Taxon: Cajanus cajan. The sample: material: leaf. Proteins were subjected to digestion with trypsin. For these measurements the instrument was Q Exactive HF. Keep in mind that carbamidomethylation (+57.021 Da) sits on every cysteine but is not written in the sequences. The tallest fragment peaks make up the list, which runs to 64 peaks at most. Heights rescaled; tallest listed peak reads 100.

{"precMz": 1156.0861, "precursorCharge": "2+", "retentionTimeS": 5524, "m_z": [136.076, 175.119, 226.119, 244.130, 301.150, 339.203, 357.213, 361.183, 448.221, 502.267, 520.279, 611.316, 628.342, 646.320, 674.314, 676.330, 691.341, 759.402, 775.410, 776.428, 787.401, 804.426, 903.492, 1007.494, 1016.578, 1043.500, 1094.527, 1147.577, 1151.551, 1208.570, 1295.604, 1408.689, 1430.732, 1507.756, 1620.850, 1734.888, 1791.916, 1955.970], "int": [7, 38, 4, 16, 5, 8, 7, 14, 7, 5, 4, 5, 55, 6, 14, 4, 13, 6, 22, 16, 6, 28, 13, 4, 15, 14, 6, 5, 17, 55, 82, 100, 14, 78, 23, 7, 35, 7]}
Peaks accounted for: [(1408.689, "y14"), (1295.604, "y13"), (1507.756, "y15"), (1208.570, "y12"), (628.342, "y6"), (175.119, "y1"), (1791.916, "y18"), (804.426, "b7"), (1620.850, "y16"), (775.410, "y7"), (1151.551, "y11"), (776.428, "a7"), (244.130, "b2"), (1016.578, "b9"), (361.183, "y3"), (674.314, "b6-NH3"), (903.492, "b8"), (691.341, "b6"), (339.203, "b3-H2O"), (136.076, "Y immonium"), (357.213, "b3"), (1734.888, "y17"), (448.221, "LYGN internal"), (1094.527, "y10"), (787.401, "b7-NH3"), (502.267, "b4-H2O"), (1147.577, "parent-NH3^2"), (611.316, "y6-NH3"), (1007.494, "y9"), (520.279, "b4"), (226.119, "b2-H2O")]
Putative IDs: {"KDLYGNIVLSGGSTMFPGIADR": 0.99}
Mods: none
Chemical formula: C102H163N27O32S
Mass error: -4.4 ppm
Neutral mass: 2310.158 Da